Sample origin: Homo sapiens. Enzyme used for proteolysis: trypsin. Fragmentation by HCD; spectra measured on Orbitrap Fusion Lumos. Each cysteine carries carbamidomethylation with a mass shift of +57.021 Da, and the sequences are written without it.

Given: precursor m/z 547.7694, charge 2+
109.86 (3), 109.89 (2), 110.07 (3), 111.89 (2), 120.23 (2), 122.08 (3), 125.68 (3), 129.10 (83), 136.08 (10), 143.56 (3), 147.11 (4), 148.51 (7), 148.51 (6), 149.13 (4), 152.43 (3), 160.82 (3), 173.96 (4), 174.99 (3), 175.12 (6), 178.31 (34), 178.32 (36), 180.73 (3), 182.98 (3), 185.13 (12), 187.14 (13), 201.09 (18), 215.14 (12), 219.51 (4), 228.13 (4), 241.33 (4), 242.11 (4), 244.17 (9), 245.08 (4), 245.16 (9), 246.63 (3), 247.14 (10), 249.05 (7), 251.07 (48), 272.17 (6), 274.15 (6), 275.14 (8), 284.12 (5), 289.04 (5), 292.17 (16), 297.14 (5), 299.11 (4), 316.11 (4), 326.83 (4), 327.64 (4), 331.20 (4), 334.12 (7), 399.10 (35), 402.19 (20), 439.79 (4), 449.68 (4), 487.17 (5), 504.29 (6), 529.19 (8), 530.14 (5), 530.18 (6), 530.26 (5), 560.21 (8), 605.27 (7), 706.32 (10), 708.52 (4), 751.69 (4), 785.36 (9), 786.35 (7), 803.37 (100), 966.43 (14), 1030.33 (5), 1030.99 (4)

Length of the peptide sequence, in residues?
The peptide has 9 residues.

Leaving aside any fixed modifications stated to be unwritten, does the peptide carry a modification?
None.

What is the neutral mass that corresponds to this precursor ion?
That works out to 1093.524 Da: (m/z − 1.00728) × 2.

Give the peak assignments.
* 147.11 = y1 +K
* 244.17 = y2 +P
* 331.20 = y3 +S
* 605.27 = y5 +CN
* 706.32 = y6 +T
* 803.37 = y7 +P
* 402.19 = y7^2
* 966.43 = y8 +Y
* 292.17 = b2 +KY
* 129.10 = y1-18
* 785.36 = y7-18
* 786.35 = y7-17
* 274.15 = b2-18
* 275.14 = b2-17
* 560.21 = PTCNS internal
* 136.08 = Y immonium

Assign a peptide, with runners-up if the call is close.
1. KYPTCNSPK	very high

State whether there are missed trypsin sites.
The sequence shows 1: after K1.

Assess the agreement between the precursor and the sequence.
m/z calculated: 547.7686. Resulting error: +1.5 ppm.